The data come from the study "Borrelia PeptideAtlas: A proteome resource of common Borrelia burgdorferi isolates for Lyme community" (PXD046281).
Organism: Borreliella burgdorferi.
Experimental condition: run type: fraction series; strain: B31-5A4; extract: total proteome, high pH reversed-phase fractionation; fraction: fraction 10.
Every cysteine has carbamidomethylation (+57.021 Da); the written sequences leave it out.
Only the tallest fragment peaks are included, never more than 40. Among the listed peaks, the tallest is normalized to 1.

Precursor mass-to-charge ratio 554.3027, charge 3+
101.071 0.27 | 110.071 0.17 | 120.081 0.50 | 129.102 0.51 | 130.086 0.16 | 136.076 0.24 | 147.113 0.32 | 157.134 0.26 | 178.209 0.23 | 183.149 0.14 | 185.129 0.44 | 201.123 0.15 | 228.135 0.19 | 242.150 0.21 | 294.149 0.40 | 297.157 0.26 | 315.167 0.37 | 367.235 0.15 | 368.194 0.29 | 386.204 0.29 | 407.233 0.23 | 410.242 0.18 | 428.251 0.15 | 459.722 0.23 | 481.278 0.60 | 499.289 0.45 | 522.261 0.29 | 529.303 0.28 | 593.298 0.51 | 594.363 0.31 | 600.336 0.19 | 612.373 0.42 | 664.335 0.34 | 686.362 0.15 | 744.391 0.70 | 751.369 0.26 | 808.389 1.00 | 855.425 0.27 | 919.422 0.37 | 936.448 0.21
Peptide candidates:
#1 IAINSIIQGSAADIM[Oxidation]K - very high
Mods: oxidation on M15 | Formula: C71H125N19O24S | Monoisotopic mass: 1659.8866 Da | Mass error: -0.2 ppm | Explained intensity: 82% | Bonds covered: 12 of 15 | Observed mass: 1659.886 Da
Assigned peaks:
| m/z | ion |
|---|---|
| 147.113 | y1 |
| 294.149 | y2 |
| 407.233 | y3 |
| 522.261 | y4 |
| 593.298 | y5 |
| 664.335 | y6 |
| 751.369 | y7 |
| 808.389 | y8 |
| 936.448 | y9 |
| 185.129 | b2 |
| 499.289 | b5 |
| 612.373 | b6 |
| 129.102 | y1-H2O |
| 130.086 | y1-NH3 |
| 529.303 | y5-CH4SO |
| 600.336 | y6-CH4SO |
| 744.391 | y8-CH4SO |
| 919.422 | y9-NH3 |
| 459.722 | y9-H2O++ |
| 481.278 | b5-H2O |
| 594.363 | b6-H2O |
| 157.134 | a2 |
| 201.123 | SI internal |
| 228.135 | IN internal |
| 242.150 | IQ internal |
| 297.157 | INS-H2O internal |
| 315.167 | INS internal |
| 386.204 | AINS internal |
| 428.251 | INSI internal |
| 101.071 | Imm-Q |